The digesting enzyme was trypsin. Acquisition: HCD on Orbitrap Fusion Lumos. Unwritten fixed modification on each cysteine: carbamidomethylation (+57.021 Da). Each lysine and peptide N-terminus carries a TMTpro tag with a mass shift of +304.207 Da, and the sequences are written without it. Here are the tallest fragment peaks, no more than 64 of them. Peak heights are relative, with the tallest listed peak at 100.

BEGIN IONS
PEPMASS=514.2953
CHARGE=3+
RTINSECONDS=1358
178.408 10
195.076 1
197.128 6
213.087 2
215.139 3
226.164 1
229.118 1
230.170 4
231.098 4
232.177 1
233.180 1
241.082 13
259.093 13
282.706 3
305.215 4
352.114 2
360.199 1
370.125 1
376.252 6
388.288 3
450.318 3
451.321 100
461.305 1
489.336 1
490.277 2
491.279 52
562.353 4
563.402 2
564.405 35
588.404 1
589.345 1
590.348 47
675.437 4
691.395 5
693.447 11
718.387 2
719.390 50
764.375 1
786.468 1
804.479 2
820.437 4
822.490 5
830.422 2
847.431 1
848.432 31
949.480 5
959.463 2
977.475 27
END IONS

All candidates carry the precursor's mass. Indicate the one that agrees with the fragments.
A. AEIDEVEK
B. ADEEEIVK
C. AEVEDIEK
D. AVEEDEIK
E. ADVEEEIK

Answer E: ADVEEEIK. For the b and y ions, the match counts are 3 for A, 4 for B, 5 for C, 8 for D and 12 for E.

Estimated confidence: 99%
Marked peaks: 451.32 [y1], 226.16 [y1++], 564.41 [y2], 282.71 [y2++], 693.45 [y3], 822.49 [y4], 376.25 [b1], 491.28 [b2], 590.35 [b3], 719.39 [b4], 848.43 [b5], 977.48 [b6], 675.44 [y3-H2O], 804.48 [y4-H2O], 830.42 [b5-H2O], 959.46 [b6-H2O], 562.35 [a3], 691.40 [a4], 820.44 [a5], 949.48 [a6], 229.12 [int. VE], 231.10 [int. EE-CO], 241.08 [int. EE-H2O], 259.09 [int. EE], 305.22 [whole tag]